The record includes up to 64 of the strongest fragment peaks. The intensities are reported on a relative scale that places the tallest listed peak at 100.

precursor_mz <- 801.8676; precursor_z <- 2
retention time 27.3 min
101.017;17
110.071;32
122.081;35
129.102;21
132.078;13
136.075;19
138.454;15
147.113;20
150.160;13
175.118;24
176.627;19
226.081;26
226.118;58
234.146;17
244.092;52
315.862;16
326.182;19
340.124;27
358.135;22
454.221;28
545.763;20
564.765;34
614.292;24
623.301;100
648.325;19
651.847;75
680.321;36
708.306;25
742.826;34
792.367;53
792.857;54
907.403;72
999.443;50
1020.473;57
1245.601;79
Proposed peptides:
#1 ENNPQLDGSHNAHAV | 0.99
Modifications: none
Elemental formula: C65H99N23O25
Calculated monoisotopic mass: 1601.7182 Da
Error: +1.5 ppm
Matched intensity: 59%
Source protein: Uncharacterized protein (AXG93_3822s1180, A0A176WMF6)
Protein's organism: Marchantia polymorpha
Order not shown by the fragments: E1-N2, P4-Q5, G8-S9, H10-A12, H13-V15
Fragment ions:
110.07  immonium H
226.08  b2-H2O
226.12  int. PQ
244.09  b2
326.18  y3
340.12  b3-H2O
358.14  b3
614.29  y12-H2O 2+
623.30  y12 2+
648.33  y6
680.32  y13 2+
792.37  y8
792.86  prec-H2O 2+
907.40  y9
1020.47  y10
1245.60  y12

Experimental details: Species of origin: Marchantia polymorpha. The sample: run type: fraction series; material: thallus with rhizoids; pooled conditions: Tak-1, Tak-2, Mpfer-1, Mpmri-1; extract: strong cation exchange fractionation; fraction: SCX fraction 6. Proteins were subjected to digestion with trypsin. Fragment spectra were generated by HCD and measured on Q Exactive Plus.